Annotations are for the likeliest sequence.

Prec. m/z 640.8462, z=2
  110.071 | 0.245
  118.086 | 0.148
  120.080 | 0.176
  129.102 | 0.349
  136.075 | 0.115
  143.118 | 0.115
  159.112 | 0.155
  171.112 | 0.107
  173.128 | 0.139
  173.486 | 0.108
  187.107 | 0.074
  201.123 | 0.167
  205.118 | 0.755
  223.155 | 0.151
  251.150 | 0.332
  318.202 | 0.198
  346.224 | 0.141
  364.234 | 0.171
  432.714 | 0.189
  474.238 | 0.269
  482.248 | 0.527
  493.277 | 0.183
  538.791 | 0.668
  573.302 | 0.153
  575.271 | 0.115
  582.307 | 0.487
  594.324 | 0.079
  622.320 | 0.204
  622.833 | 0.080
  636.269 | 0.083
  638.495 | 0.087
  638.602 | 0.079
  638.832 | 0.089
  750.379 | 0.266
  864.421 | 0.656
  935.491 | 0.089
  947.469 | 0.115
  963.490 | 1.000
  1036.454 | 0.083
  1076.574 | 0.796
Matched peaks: 118.086 y1 +V, 205.118 y2 +S, 318.202 y3 +I, 251.150 b2 +HL, 364.234 b3 +I, 493.277 b4 +E, 622.320 b5 +E, 750.379 b6 +Q, 864.421 b7 +N, 432.714 b7(2+), 963.490 b8 +V, 482.248 b8(2+), 1076.574 b9 +I, 538.791 b9(2+), 582.307 b10(2+) +S, 187.107 y2-H2O, 346.224 b3-H2O, 573.302 b10-H2O(2+), 223.155 a2, 594.324 a5, 935.491 a8, 173.128 internal-IS-CO, 201.123 internal-IS, 110.071 imm. H
Proposed peptide: HLIEEQNVISV - secure
Elemental formula: C56H93N15O19; Calculated monoisotopic mass: 1279.6772 Da; Precursor error: +0.5 ppm; Intensity explained: 79%; Bonds covered: 9 of 10; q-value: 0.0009; Source protein: E3 ubiquitin-protein ligase UBR1 (UBR1, Q8IWV7); Protein positions: 430-440; Taxon: Homo sapiens; Order not fixed by the main ion series: H1-L2

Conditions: Species: Homo sapiens. Conditions of this sample: run type: fraction series; strain: SK-N-MC expressing HLA-A*02:01; material: cells; health: Ewing sarcoma; treatment: interferon gamma; dose: 100 IU/mL; time: 24 h; extract: HLA class I peptides (bb7.2 immunoprecipitation); fraction: 10. The peptides under study were measured in the absence of a protease digestion step. Setup: Orbitrap Fusion, HCD.